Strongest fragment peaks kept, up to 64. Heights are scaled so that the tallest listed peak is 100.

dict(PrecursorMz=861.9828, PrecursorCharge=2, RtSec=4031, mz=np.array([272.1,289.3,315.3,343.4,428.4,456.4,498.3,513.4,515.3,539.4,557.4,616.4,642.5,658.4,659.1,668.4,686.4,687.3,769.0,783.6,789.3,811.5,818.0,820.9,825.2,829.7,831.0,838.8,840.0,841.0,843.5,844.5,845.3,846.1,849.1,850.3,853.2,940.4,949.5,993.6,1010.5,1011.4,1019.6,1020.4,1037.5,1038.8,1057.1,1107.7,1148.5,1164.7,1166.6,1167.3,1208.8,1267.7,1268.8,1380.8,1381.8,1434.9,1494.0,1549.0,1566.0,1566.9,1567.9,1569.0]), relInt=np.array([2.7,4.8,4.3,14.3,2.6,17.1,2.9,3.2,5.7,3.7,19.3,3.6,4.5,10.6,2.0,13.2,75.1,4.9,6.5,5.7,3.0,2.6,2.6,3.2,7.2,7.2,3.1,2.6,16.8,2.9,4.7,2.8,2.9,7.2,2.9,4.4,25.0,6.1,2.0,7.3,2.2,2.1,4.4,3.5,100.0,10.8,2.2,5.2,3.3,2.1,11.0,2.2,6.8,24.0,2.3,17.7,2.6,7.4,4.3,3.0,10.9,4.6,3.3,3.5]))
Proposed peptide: [TMT6plex]-LLTEPPLNTPENR, probability 99%
Modifications: a TMT 6/10/11-plex tag on the N-terminus; Precursor mass error: -0.3 ppm; Matched intensity: 74%; Backbone bonds with an ion: 11 of 12; Protein match: Actin-related protein 3 (ACTR3, P61158); Taxon: Homo sapiens; Specificity: one end was not made by the enzyme
Peaks accounted for:
mz,ion
272.1,y2-NH3
289.3,y2
315.3,a1
343.4,b1
428.4,a2
456.4,b2
498.3,y4-NH3
515.3,y4
539.4,b3-H2O
557.4,b3
616.4,y5
658.4,a4
668.4,b4-H2O
686.4,b4
687.3,b4 13C
783.6,b5
843.5,y7
844.5,y7 13C
853.2,p-H2O 2+
993.6,b7
1019.6,y9-H2O
1020.4,y9-H2O 13C
1037.5,y9
1107.7,b8
1166.6,y10
1208.8,b9
1267.7,y11
1268.8,y11 13C
1380.8,y12
1381.8,y12 13C
1434.9,b11
1549.0,b12

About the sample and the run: Taxon: Homo sapiens. The enzyme used for digestion was trypsin. The spectra come from Orbitrap Fusion Lumos, and fragmentation was by CID. Fragment tolerance: 0.5 m/z.